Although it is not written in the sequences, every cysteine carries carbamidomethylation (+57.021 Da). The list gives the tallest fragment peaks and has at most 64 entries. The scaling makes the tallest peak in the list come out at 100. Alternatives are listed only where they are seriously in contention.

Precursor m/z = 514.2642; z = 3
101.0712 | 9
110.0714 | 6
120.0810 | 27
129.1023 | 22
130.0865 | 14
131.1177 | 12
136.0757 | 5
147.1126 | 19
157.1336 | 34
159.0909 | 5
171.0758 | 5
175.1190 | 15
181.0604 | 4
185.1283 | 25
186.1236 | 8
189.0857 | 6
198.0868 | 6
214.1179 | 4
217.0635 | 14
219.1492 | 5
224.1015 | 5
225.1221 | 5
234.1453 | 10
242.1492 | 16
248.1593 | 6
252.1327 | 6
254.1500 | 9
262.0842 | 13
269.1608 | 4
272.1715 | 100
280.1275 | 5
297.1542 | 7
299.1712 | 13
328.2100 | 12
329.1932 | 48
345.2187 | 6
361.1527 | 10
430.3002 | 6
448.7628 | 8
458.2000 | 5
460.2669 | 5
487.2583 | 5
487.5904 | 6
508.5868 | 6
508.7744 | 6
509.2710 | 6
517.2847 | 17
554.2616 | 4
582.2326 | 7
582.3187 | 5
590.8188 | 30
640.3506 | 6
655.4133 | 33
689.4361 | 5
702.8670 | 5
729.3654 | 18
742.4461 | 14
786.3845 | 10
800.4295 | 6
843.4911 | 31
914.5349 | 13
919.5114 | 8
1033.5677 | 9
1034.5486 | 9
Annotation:
590.82: y10²⁺
120.08: F immonium
129.10: y1-H2O
147.11: y1
517.28: y9²⁺
130.09: y1-NH3
262.08: b2
234.15: y2
361.15: b3
1033.57: y9
919.51: y8
297.15: b3-CH4SO
198.09: b2-CH4SO
508.77: y9-NH3²⁺
345.22: y6²⁺
640.35: y11²⁺
508.59: parent-NH3³⁺
460.27: y8²⁺
689.44: y6
554.26: b9²⁺
Leading candidate: M[Oxidation]NVFNTEVRSLSK, 99%
Modifications: oxidation on M1 | Chemical formula: C65H109N19O22S | Monoisotopic mass: 1539.7715 Da | Error: -0.5 ppm | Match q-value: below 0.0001 | Neutral mass: 1539.771 Da | Order taken from the database: M1-N2, T6-E7, V8-R9, S10-L11

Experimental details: Sample from Mus musculus. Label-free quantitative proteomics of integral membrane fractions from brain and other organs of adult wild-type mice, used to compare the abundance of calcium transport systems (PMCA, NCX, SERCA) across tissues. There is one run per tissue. enzyme=trypsin.